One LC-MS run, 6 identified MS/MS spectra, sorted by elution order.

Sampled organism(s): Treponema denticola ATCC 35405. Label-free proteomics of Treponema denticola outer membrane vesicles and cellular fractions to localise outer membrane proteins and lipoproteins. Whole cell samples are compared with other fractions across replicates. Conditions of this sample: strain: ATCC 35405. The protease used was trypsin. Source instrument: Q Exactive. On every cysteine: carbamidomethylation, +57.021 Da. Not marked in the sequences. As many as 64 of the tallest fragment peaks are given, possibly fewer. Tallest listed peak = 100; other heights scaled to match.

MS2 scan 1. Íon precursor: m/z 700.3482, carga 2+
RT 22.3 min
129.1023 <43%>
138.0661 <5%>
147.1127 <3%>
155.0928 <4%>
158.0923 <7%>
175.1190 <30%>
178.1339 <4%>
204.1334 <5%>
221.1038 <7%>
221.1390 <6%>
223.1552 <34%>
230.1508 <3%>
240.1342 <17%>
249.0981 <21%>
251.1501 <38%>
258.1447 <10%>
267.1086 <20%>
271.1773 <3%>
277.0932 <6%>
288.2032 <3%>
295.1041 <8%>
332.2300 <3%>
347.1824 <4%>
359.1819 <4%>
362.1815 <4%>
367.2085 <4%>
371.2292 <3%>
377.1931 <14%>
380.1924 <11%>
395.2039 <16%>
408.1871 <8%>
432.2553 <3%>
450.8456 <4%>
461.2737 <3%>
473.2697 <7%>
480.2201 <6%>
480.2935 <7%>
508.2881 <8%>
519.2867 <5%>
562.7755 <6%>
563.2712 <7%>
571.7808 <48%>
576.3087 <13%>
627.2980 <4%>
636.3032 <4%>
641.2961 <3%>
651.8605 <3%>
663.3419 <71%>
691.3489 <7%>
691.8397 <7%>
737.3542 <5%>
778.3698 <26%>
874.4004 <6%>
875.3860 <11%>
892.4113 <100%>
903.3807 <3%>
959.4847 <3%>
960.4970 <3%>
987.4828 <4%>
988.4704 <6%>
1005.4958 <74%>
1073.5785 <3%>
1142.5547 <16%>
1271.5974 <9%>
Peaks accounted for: 158.0923 is y_1-NH3, 175.1190 is y_1, 223.1552 is internal HL-CO, 230.1508 is a_2, 240.1342 is b_2-H2O, 249.0981 is internal EH-H2O, 251.1501 is internal HL, 258.1447 is b_2, 267.1086 is internal EH, 271.1773 is y_2-NH3, 288.2032 is y_2, 362.1815 is internal EHL-H2O, 367.2085 is a_3, 377.1931 is b_3-H2O, 380.1924 is internal EHL, 395.2039 is b_3, 432.2553 is y_4, 480.2201 is internal HLND, 480.2935 is a_4, 508.2881 is b_4, 519.2867 is y_5, 562.7755 is y_11-H2O++, 563.2712 is y_11-NH3++, 571.7808 is y_11++, 576.3087 is y_6, 627.2980 is y_12-H2O++, 636.3032 is y_12++, 663.3419 is y_7, 691.3489 is prec-H2O++, 691.8397 is prec-NH3++, 737.3542 is b_6, 778.3698 is y_8, 874.4004 is y_9-H2O, 875.3860 is y_9-NH3, 892.4113 is y_9, 987.4828 is y_10-H2O, 988.4704 is y_10-NH3, 1005.4958 is y_10, 1142.5547 is y_11, 1271.5974 is y_12
Call: KEHLNDSGSGSLR
Certainty: 99%
Runners-up: none in contention
Modifications: none | Elemental formula: C56H94N20O22 | Precursor error: -2.4 ppm

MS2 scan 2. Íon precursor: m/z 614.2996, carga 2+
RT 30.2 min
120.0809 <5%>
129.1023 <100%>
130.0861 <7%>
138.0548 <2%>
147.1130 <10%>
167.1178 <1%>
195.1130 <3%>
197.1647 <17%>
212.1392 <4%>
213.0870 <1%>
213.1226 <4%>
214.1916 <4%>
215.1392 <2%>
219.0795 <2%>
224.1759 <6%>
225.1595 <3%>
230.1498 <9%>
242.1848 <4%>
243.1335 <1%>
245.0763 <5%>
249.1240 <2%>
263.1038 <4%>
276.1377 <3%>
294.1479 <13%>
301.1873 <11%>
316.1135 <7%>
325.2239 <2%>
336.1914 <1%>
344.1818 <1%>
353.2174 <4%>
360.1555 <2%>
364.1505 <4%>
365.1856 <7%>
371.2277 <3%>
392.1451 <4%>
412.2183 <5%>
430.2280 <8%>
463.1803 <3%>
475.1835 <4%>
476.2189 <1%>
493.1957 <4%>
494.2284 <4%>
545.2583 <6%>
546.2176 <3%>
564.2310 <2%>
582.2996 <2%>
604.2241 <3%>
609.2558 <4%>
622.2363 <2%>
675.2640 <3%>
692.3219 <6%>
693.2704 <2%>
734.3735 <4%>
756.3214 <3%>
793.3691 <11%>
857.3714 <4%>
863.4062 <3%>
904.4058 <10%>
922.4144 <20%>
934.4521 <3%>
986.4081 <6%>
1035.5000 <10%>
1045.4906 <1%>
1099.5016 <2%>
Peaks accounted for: 120.0809 is imm F, 129.1023 is y_1-H2O, 130.0861 is y_1-NH3, 147.1130 is y_1, 214.1916 is a_2, 224.1759 is b_2-H2O, 225.1595 is b_2-NH3, 230.1498 is y_2-CH4SO, 242.1848 is b_2, 276.1377 is y_2-H2O, 294.1479 is y_2, 301.1873 is y_3-CH4SO, 316.1135 is internal DEA, 344.1818 is internal IET, 353.2174 is b_3-H2O, 364.1505 is internal TFD, 365.1856 is y_3, 371.2277 is b_3, 392.1451 is internal FDE, 430.2280 is y_4-CH4SO, 463.1803 is internal FDEA, 476.2189 is y_4-H2O, 493.1957 is internal ETFD, 494.2284 is y_4, 545.2583 is y_5-CH4SO, 582.2996 is prec-CH4SO++, 609.2558 is y_5, 692.3219 is y_6-CH4SO, 734.3735 is b_6, 756.3214 is y_6, 793.3691 is y_7-CH4SO, 857.3714 is y_7, 863.4062 is b_7, 922.4144 is y_8-CH4SO, 934.4521 is b_8, 986.4081 is y_8, 1035.5000 is y_9-CH4SO, 1099.5016 is y_9
Call: KIETFDEAM(ox)K
Certainty: 99%
Runners-up: none in contention
Modifications: oxidation on M9 | Elemental formula: C53H86N12O19S | Precursor error: -0.5 ppm

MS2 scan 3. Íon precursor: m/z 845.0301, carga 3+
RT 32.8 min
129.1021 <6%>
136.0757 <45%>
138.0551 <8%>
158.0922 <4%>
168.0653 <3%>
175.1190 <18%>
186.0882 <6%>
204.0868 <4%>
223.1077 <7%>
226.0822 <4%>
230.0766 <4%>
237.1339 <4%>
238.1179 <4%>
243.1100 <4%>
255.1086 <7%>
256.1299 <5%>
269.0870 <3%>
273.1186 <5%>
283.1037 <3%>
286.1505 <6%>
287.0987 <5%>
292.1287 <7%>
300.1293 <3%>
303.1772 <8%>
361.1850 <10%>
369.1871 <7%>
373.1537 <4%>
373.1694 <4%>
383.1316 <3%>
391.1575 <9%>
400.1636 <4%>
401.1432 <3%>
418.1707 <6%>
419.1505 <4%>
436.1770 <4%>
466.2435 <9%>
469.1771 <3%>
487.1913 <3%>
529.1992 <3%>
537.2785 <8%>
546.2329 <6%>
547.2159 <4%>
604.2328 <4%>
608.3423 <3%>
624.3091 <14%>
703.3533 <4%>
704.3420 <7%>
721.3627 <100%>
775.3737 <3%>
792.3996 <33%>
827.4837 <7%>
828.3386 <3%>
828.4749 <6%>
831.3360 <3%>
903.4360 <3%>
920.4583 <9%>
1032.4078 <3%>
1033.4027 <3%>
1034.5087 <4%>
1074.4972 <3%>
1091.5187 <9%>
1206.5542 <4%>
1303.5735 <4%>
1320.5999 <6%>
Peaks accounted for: 136.0757 is imm Y, 158.0922 is a_2, 175.1190 is y_1, 186.0882 is b_2, 230.0766 is internal ND, 238.1179 is internal APS-H2O, 243.1100 is internal NQ, 255.1086 is b_3-H2O, 256.1299 is internal APS, 273.1186 is b_3, 286.1505 is y_2-NH3, 287.0987 is internal NDG, 292.1287 is internal YQ, 300.1293 is internal GNQ, 303.1772 is y_2, 361.1850 is y_6++, 401.1432 is internal NDGN, 418.1707 is b_4-H2O, 419.1505 is b_4-NH3, 436.1770 is b_4, 466.2435 is y_3, 537.2785 is y_4, 546.2329 is b_5-H2O, 547.2159 is b_5-NH3, 604.2328 is b_6-NH3, 624.3091 is y_5, 703.3533 is y_6-H2O, 704.3420 is y_6-NH3, 721.3627 is y_6, 775.3737 is y_7-NH3, 792.3996 is y_7, 831.3360 is b_9-H2O, 903.4360 is y_8-NH3, 920.4583 is y_8, 1032.4078 is b_11-H2O, 1033.4027 is b_11-NH3, 1034.5087 is y_9, 1074.4972 is y_10-NH3, 1091.5187 is y_10, 1206.5542 is y_11, 1303.5735 is y_12-NH3, 1320.5999 is y_12
Call: QGSYQGGGNNSYNDGNQAPSAYQR
Certainty: 99%
Runners-up: none in contention
Modifications: none | Elemental formula: C103H149N35O41 | Precursor error: +1.4 ppm

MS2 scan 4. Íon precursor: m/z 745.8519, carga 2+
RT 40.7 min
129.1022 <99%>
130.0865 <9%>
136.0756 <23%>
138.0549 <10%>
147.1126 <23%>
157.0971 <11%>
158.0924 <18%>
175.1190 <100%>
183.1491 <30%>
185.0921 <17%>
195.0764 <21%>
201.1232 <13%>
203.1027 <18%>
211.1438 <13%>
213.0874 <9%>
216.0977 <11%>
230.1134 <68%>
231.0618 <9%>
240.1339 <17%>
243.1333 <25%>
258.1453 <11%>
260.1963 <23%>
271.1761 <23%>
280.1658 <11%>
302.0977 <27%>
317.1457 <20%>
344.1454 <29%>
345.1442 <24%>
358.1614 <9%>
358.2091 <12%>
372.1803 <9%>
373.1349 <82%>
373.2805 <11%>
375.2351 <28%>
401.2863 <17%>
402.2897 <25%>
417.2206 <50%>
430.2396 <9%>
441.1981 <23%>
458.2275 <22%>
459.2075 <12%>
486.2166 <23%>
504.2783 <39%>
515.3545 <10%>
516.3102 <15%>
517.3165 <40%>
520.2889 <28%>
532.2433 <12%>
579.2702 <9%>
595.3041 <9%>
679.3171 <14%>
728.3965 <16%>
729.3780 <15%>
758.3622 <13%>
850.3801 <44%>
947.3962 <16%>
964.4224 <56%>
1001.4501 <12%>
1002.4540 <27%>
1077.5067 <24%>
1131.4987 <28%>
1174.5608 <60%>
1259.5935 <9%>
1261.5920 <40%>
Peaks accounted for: 158.0924 is y_1-NH3, 175.1190 is y_1, 213.0874 is b_2-NH3, 230.1134 is b_2, 317.1457 is b_3, 417.2206 is y_3, 532.2433 is y_4, 579.2702 is y_10-NH3++, 679.3171 is y_5, 850.3801 is y_7, 947.3962 is y_8-NH3, 964.4224 is y_8, 1077.5067 is y_9, 1174.5608 is y_10, 1261.5920 is y_11
Call: TQSPLNGNFDNQR
Certainty: 99%
Runners-up: none in contention
Modifications: none | Elemental formula: C61H95N21O23 | Precursor error: -1.2 ppm

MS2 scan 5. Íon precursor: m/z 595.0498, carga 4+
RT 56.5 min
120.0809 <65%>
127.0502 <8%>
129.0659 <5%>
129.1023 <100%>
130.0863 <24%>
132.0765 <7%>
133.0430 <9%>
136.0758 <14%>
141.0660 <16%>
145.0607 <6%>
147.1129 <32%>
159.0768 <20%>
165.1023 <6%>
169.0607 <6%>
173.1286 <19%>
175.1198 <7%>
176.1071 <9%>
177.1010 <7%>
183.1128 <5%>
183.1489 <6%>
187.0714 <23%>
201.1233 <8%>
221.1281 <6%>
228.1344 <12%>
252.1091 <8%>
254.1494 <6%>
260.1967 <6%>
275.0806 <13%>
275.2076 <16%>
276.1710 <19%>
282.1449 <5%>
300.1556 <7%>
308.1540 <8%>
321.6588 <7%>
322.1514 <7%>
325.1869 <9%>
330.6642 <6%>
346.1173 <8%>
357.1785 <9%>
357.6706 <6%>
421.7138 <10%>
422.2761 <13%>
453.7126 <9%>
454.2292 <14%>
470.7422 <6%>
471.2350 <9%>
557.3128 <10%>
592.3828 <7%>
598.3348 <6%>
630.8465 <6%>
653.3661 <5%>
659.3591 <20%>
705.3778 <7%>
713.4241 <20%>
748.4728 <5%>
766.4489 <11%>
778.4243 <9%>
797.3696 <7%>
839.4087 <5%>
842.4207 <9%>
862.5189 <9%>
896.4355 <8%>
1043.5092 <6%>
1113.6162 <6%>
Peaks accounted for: 120.0809 is imm F, 129.1023 is y_1-H2O, 130.0863 is y_1-NH3, 133.0430 is imm C(cam), 147.1129 is y_1, 159.0768 is a_2, 169.0607 is b_2-H2O, 187.0714 is b_2, 228.1344 is internal GVA, 252.1091 is internal GGH, 275.2076 is y_2, 282.1449 is b_3-H2O, 300.1556 is b_3, 346.1173 is internal NCA, 357.1785 is internal EIN, 422.2761 is y_3, 557.3128 is y_11++, 592.3828 is y_5, 630.8465 is y_12++, 659.3591 is y_13++, 748.4728 is y_7, 862.5189 is y_8, 1113.6162 is y_11
Call: GEINCAASGSLGFGGHNGVAVFKK
Certainty: 90%
Runners-up: none in contention
Modifications: only the fixed ones | Elemental formula: C103H161N31O32S | Precursor error: +2.4 ppm

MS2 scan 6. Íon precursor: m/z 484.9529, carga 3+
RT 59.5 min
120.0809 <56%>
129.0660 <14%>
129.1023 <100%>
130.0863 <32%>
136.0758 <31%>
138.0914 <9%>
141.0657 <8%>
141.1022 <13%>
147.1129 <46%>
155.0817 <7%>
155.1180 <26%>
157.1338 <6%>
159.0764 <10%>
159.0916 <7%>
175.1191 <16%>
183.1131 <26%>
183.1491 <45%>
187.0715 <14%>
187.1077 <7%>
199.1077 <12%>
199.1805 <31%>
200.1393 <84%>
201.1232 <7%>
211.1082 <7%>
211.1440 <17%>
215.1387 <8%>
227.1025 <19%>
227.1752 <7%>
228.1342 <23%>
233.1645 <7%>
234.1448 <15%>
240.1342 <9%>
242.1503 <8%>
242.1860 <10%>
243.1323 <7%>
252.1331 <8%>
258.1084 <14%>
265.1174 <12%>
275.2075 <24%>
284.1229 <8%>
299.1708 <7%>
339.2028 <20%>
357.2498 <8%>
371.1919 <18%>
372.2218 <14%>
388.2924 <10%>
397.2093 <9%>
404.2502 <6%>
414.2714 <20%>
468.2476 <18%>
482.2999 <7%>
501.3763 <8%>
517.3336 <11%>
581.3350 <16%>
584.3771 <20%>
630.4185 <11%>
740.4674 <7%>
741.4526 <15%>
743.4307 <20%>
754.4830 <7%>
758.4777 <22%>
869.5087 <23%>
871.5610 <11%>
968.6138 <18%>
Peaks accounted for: 129.1023 is y_1-H2O, 130.0863 is y_1-NH3, 147.1129 is y_1, 200.1393 is a_2, 211.1082 is b_2-NH3, 228.1342 is b_2, 242.1503 is internal LAG, 258.1084 is internal AGE, 275.2075 is y_2, 284.1229 is internal GEP, 299.1708 is b_3, 339.2028 is internal PIQ, 371.1919 is internal IQE, 388.2924 is y_3, 397.2093 is internal GEPI, 468.2476 is internal EPIQ, 501.3763 is y_4, 630.4185 is y_5, 740.4674 is y_6-H2O, 741.4526 is y_6-NH3, 758.4777 is y_6, 871.5610 is y_7, 968.6138 is y_8
Call: NLAGEPIQELIKK
Certainty: 99%
Runners-up: none in contention
Modifications: none | Elemental formula: C65H113N17O20 | Precursor error: +1.4 ppm